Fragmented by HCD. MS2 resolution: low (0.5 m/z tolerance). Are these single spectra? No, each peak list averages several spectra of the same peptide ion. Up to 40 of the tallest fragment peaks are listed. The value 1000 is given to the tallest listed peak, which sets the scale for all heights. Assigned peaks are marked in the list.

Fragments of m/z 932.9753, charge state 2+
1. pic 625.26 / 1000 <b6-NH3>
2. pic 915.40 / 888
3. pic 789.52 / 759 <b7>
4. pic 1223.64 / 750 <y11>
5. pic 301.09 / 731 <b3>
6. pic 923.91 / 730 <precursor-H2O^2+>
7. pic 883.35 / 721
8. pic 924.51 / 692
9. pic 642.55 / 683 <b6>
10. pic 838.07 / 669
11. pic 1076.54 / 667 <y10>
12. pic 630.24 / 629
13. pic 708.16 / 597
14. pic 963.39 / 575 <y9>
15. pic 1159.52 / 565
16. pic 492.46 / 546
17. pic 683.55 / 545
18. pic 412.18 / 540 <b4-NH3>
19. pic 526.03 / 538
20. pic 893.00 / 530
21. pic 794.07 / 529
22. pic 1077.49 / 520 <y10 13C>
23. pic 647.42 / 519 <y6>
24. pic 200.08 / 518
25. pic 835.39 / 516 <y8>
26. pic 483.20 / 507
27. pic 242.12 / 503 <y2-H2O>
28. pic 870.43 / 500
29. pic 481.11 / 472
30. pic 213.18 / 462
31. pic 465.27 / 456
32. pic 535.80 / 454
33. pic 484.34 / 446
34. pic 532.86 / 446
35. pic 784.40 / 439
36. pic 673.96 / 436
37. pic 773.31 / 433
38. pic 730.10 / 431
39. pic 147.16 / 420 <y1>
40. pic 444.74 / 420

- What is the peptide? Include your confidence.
  QTAQNVM[Oxidation]IQSTNSSVLK, secure

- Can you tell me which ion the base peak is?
  It is b6-NH3 at m/z 625.26: the first 6 residues (QTAQNV), charge 1+ after loss of ammonia.